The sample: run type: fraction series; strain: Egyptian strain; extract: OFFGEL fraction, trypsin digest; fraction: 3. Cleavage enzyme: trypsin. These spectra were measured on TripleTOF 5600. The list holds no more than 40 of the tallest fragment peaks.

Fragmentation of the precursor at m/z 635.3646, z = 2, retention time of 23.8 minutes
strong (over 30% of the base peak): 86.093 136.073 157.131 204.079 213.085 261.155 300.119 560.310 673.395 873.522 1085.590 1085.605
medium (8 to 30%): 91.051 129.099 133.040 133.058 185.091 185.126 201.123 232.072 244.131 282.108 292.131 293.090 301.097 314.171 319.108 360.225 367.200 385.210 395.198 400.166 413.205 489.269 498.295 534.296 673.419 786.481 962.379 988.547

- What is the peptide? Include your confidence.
  ALPDSLLAEVNK, probability 0.99

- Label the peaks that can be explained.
  1085.590 y10, 560.310 y5, 300.119 int. PDS, 673.395 y6, 157.131 a2, 873.522 y8, 261.155 y2, 489.269 y4, 988.547 y9, 282.108 int. PDS-H2O, 185.126 b2, 360.225 y3, 413.205 int. LPDS, 244.131 y2-NH3, 314.171 int. LAE, 786.481 y7, 534.296 y10-H2O^2